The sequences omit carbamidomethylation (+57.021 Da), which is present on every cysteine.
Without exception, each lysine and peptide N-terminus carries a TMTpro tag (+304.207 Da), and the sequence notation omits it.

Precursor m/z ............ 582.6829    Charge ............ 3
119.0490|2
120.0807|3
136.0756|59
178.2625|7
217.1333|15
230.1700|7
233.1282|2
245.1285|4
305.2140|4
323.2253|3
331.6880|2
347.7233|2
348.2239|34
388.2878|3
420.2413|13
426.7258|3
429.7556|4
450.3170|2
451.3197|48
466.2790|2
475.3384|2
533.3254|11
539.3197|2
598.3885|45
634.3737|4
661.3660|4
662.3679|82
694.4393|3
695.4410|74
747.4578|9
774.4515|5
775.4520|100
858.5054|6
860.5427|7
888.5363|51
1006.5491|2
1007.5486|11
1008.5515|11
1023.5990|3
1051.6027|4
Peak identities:
- 451.3197: y1 +K
- 598.3885: y2 +F
- 695.4410: y3 +P
- 348.2239: y3++
- 858.5054: y4 +Y
- 429.7556: y4++
- 420.2413: b1 +D
- 533.3254: b2 +L
- 662.3679: b3 +E
- 775.4520: b4 +L
- 888.5363: b5 +L
- 1051.6027: b6 +Y
- 634.3737: a3
- 747.4578: a4
- 860.5427: a5
- 1023.5990: a6
- 217.1333: internal PF-CO
- 245.1285: internal PF
- 120.0807: F immonium
- 136.0756: Y immonium
- 305.2140: whole tag
Candidates:
* DLELLYPFK 99%
Elemental formula: C72[13C]14H134N12[15N]4O21
Monoisotopic mass: 1745.0261 Da
Protein: Epoxide hydrolase 1 (Ephx1, Q9D379)
Location: 278-286
Residues whose order the peaks leave open: none

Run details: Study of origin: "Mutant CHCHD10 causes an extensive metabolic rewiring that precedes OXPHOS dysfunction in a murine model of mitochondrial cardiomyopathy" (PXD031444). Sample species: Mus musculus. Experimental condition: material: heart. The protease here was trypsin. MS instrument: Orbitrap Fusion Lumos | fragmentation: HCD.